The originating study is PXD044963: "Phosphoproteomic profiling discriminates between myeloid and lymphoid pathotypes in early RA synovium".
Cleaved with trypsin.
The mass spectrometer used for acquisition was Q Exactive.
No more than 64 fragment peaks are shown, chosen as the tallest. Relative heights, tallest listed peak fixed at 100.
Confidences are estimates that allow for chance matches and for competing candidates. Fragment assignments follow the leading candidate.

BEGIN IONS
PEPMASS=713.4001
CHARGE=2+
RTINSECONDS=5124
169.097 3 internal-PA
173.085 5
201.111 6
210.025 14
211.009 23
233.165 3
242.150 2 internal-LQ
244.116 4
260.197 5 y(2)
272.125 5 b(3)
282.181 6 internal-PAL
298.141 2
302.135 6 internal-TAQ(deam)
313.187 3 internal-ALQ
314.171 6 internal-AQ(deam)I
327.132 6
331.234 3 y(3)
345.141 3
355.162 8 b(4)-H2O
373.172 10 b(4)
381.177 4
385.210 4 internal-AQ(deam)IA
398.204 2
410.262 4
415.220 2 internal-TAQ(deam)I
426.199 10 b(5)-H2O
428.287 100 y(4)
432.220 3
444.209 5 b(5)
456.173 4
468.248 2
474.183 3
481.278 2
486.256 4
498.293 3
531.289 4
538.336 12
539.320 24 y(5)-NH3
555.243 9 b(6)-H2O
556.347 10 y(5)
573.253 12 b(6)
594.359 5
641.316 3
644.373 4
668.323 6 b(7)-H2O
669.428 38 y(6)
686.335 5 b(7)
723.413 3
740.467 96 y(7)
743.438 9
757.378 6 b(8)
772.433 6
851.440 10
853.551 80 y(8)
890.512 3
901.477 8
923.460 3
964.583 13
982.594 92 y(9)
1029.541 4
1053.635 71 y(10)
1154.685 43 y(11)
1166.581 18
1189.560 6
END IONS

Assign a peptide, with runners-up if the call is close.
GDVTAQ(deam)IALQPALK [firm, 99%]

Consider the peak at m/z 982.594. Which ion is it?
Ion y(9) is the peak at m/z 982.594: the last 9 residues (QIALQPALK), charge 1+.